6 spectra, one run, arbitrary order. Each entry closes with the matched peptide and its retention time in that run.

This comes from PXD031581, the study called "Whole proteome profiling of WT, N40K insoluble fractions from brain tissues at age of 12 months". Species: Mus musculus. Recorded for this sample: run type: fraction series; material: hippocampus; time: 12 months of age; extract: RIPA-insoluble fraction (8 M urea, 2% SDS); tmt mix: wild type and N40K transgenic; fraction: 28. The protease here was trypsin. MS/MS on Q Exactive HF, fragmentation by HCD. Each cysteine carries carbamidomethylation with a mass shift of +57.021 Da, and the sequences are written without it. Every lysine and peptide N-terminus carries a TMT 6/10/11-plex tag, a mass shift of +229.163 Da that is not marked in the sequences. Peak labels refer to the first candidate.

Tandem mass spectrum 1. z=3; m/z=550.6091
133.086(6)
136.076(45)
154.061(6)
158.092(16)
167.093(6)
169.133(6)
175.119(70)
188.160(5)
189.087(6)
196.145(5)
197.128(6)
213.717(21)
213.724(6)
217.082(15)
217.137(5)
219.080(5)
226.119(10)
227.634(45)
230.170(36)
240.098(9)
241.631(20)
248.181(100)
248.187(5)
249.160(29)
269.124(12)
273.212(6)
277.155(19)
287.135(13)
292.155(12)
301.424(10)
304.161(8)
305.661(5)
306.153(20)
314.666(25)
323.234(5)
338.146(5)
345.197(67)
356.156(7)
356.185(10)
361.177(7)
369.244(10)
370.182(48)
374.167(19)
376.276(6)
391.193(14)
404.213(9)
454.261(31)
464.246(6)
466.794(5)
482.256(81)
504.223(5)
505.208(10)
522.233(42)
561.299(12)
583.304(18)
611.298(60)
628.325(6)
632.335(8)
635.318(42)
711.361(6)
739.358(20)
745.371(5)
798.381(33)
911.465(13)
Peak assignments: 175.119 -> y_1 +R, 304.161 -> y_2 +E, 391.193 -> y_3 +S, 522.233 -> y_4 +M, 635.318 -> y_5 +I, 798.381 -> y_6 +Y, 911.465 -> y_7 +L, 345.197 -> b_1 +D, 482.256 -> b_2 +H, 241.631 -> b_2²⁺, 611.298 -> b_3 +E, 306.153 -> b_3²⁺, 739.358 -> b_4 +Q, 370.182 -> b_4²⁺, 158.092 -> y_1-NH3, 287.135 -> y_2-NH3, 374.167 -> y_3-NH3, 504.223 -> y_4-H2O, 505.208 -> y_4-NH3, 464.246 -> b_2-H2O, 361.177 -> b_4-H2O²⁺, 454.261 -> a_2, 583.304 -> a_3, 711.361 -> a_4, 189.087 -> internal SE-CO, 217.082 -> internal SE, 219.080 -> internal MS, 249.160 -> internal LY-CO, 277.155 -> internal LY, 136.076 -> immonium Y, 230.170 -> tag ion
ID: DHEQLYIMSER - 99%
Elution time: 37.4 minutes

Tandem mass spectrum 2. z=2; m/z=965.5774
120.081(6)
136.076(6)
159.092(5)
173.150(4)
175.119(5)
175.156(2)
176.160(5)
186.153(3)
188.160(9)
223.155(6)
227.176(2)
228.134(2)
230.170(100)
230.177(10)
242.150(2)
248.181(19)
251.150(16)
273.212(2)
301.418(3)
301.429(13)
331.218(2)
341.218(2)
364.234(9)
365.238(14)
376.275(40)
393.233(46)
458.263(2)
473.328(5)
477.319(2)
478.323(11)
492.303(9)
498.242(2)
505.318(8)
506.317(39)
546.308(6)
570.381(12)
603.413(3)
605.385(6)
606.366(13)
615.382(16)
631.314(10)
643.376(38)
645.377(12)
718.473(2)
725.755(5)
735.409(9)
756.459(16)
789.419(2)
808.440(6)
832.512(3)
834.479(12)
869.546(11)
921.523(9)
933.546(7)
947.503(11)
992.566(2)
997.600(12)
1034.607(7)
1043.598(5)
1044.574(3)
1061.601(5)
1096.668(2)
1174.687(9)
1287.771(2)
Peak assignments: 376.275 -> y_1 +K, 505.318 -> y_2 +E, 606.366 -> y_3 +T, 735.409 -> y_4 +E, 834.479 -> y_5 +V, 933.546 -> y_6 +V, 1061.601 -> y_7 +Q, 1174.687 -> y_8 +L, 1287.771 -> y_9 +L, 393.233 -> b_1 +Y, 506.317 -> b_2 +L, 643.376 -> b_3 +H, 756.459 -> b_4 +L, 869.546 -> b_5 +L, 997.600 -> b_6 +Q, 1096.668 -> b_7 +V, 1043.598 -> y_7-H2O, 1044.574 -> y_7-NH3, 365.238 -> a_1, 478.323 -> a_2, 615.382 -> a_3, 223.155 -> internal LH-CO, 227.176 -> internal LL, 228.134 -> internal QV, 242.150 -> internal LQ, 251.150 -> internal LH, 341.218 -> internal LQV, 364.234 -> internal LHL, 477.319 -> internal LHLL, 136.076 -> immonium Y, 230.170 -> tag ion
ID: YLHLLQVVETEK - 99%
Elution time: 91.5 minutes

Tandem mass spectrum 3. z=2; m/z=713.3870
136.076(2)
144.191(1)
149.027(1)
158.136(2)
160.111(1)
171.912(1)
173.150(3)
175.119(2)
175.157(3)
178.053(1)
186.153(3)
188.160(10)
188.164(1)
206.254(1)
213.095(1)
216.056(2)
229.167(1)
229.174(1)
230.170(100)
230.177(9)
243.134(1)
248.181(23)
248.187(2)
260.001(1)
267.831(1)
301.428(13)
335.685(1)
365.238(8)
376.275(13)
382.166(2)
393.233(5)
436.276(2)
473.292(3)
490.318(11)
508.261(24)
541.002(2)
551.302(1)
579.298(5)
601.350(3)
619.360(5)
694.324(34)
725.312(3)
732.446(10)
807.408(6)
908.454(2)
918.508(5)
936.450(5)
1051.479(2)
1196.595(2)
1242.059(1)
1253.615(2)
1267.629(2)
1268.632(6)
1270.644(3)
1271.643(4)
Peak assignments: 376.275 -> y_1 +K, 490.318 -> y_2 +N, 619.360 -> y_3 +E, 732.446 -> y_4 +L, 918.508 -> y_6 +AD, 393.233 -> b_1 +Y, 508.261 -> b_2 +D, 579.298 -> b_3 +A, 694.324 -> b_4 +D, 807.408 -> b_5 +L, 936.450 -> b_6 +E, 473.292 -> y_2-NH3, 601.350 -> y_3-H2O, 365.238 -> a_1, 551.302 -> a_3, 908.454 -> a_6, 136.076 -> immonium Y, 230.170 -> tag ion
ID: YDADLENK - 99%
Elution time: 37.7 minutes

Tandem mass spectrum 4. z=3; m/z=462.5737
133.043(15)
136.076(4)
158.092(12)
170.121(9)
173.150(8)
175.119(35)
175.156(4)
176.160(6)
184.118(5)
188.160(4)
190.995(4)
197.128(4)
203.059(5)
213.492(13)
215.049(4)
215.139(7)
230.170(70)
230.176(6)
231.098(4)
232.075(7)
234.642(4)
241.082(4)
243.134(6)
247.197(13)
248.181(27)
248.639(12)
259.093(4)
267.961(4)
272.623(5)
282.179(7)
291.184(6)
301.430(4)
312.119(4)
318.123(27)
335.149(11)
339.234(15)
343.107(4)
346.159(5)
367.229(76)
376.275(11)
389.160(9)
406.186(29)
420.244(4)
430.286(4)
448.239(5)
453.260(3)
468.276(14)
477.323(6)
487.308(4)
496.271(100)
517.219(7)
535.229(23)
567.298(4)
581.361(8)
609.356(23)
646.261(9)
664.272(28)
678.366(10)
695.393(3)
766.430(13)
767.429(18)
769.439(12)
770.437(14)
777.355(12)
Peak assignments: 175.119 -> y_1 +R, 335.149 -> y_2 +C, 406.186 -> y_3 +A, 535.229 -> y_4 +E, 664.272 -> y_5 +E, 777.355 -> y_6 +L, 367.229 -> b_1 +H, 184.118 -> b_1²⁺, 496.271 -> b_2 +E, 248.639 -> b_2²⁺, 609.356 -> b_3 +L, 158.092 -> y_1-NH3, 318.123 -> y_2-NH3, 389.160 -> y_3-NH3, 517.219 -> y_4-H2O, 646.261 -> y_5-H2O, 339.234 -> a_1, 468.276 -> a_2, 581.361 -> a_3, 215.139 -> internal EL-CO, 231.098 -> internal EE-CO, 232.075 -> internal AC, 241.082 -> internal EE-H2O, 243.134 -> internal EL, 259.093 -> internal EE, 133.043 -> immonium C(cam), 230.170 -> tag ion
ID: HELLEEACR - 99%
Elution time: 27.6 minutes

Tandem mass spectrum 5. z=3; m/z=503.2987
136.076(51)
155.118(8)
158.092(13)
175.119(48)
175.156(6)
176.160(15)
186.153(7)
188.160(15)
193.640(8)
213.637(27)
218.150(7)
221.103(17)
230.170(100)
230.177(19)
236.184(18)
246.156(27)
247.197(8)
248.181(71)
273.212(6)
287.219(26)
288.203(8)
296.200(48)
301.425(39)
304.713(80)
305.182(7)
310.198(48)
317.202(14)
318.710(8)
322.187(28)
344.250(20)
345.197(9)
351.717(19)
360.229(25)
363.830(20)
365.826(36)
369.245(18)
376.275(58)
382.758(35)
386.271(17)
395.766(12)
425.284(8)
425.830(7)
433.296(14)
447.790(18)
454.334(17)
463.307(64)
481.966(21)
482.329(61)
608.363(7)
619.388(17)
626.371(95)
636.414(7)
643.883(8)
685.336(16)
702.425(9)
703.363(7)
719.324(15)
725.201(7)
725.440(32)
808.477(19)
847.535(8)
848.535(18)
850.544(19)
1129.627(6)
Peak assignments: 376.275 -> y_1 +K, 463.307 -> y_2 +S, 626.371 -> y_3 +Y, 725.440 -> y_4 +V, 386.271 -> b_1 +R, 193.640 -> b_1²⁺, 636.414 -> b_3 +IH, 318.710 -> b_3²⁺, 608.363 -> y_3-H2O, 808.477 -> y_5-CH4SO, 482.329 -> b_2-NH3, 619.388 -> b_3-NH3, 310.198 -> b_3-NH3²⁺, 481.966 -> precursor-CH4SO³⁺, 136.076 -> immonium Y, 230.170 -> tag ion
ID: RIHM(+15.99)VYSK - 99%
Elution time: 22.6 minutes

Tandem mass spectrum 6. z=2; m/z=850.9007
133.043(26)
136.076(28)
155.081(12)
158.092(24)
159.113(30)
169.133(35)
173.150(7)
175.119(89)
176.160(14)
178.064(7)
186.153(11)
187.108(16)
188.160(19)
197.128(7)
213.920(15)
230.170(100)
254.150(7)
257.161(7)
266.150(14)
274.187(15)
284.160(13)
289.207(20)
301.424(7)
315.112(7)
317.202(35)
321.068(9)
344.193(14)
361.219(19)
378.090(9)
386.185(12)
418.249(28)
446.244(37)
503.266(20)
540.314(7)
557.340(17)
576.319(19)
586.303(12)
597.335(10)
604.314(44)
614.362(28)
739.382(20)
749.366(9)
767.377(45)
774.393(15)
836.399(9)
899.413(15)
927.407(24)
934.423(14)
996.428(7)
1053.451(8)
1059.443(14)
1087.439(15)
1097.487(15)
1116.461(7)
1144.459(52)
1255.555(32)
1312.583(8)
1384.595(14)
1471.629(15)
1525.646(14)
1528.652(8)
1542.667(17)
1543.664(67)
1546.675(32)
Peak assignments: 175.119 -> y_1 +R, 274.187 -> y_2 +V, 361.219 -> y_3 +S, 557.340 -> y_5 +PV, 614.362 -> y_6 +G, 774.393 -> y_7 +C, 934.423 -> y_8 +C, 1097.487 -> y_9 +Y, 1255.555 -> y_11 +GT, 1384.595 -> y_12 +E, 317.202 -> b_1 +S, 446.244 -> b_2 +E, 503.266 -> b_3 +G, 604.314 -> b_4 +T, 767.377 -> b_5 +Y, 927.407 -> b_6 +C, 1087.439 -> b_7 +C, 1144.459 -> b_8 +G, 158.092 -> y_1-NH3, 257.161 -> y_2-NH3, 344.193 -> y_3-NH3, 540.314 -> y_5-NH3, 597.335 -> y_6-NH3, 586.303 -> b_4-H2O, 749.366 -> b_5-H2O, 289.207 -> a_1, 418.249 -> a_2, 576.319 -> a_4, 739.382 -> a_5, 899.413 -> a_6, 1059.443 -> a_7, 1116.461 -> a_8, 155.081 -> internal GP, 159.113 -> internal VS-CO, 169.133 -> internal PV-CO, 187.108 -> internal VS, 197.128 -> internal PV, 254.150 -> internal GPV, 266.150 -> internal PVS-H2O, 284.160 -> internal PVS, 315.112 -> internal CGP, 321.068 -> internal CC, 378.090 -> internal CCG, 133.043 -> immonium C(cam), 136.076 -> immonium Y, 230.170 -> tag ion
ID: SEGTYCCGPVSVR - 99%
Elution time: 31.5 minutes